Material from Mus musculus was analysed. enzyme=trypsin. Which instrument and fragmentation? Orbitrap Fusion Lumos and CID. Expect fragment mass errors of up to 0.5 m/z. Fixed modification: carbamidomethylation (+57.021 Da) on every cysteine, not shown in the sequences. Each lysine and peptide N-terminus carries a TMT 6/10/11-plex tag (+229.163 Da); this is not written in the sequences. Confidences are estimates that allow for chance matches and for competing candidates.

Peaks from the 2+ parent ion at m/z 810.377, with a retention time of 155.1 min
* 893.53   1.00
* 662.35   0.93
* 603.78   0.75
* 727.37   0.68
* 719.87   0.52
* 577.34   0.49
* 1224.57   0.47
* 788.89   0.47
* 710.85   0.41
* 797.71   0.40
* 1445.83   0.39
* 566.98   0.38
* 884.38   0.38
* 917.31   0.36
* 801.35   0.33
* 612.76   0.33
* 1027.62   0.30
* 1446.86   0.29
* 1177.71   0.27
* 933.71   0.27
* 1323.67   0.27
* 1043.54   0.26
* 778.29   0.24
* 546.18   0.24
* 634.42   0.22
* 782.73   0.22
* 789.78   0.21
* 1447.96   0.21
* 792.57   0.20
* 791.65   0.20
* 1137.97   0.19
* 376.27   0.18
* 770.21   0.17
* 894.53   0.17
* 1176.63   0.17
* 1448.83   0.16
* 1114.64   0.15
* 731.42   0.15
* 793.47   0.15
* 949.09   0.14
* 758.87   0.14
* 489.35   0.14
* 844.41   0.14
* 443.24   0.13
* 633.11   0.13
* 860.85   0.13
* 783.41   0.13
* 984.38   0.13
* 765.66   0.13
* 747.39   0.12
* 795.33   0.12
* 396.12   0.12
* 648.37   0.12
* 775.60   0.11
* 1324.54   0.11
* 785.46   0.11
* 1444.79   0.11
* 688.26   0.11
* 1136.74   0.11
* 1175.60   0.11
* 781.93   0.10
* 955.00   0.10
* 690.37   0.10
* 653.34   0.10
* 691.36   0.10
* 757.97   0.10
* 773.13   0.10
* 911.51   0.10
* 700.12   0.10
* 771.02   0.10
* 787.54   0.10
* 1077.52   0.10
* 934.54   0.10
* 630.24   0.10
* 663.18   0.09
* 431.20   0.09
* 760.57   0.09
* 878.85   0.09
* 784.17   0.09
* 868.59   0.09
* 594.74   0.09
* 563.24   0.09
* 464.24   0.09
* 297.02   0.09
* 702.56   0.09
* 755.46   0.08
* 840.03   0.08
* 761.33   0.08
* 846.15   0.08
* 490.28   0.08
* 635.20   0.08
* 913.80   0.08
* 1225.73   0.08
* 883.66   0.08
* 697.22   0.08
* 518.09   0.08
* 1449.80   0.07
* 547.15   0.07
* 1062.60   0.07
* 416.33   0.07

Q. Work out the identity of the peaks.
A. 297.02 (y2 +DY) | 396.12 (y3 +V) | 630.24 (y5 +SM(ox)) | 727.37 (y6 +P) | 1043.54 (y10) | 464.24 (b2 +SF) | 577.34 (b3 +L) | 634.42 (b4 +G) | 893.53 (b7 +GDS) | 1077.52 (b9 +PS) | 1224.57 (b10 +M(ox)) | 1323.67 (b11 +V) | 801.35 (prec-H2O²⁺) | 894.53 (b7 iso1) | 1225.73 (b10 iso1) | 1324.54 (b11 iso1)

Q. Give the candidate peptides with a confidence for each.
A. SFLGGDSPSM(ox)VDY [fairly confident] / SFLGGDSP(ox)SMVDY [doubtful]
Same sequence; the site is what is uncertain.

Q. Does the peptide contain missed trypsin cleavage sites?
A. Count: 0.

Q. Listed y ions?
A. y2, y3, y5, y6 and y10.

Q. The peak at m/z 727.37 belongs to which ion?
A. m/z 727.37 is labelled y6, which refers to the last 6 residues (PSMVDY), charge 1+.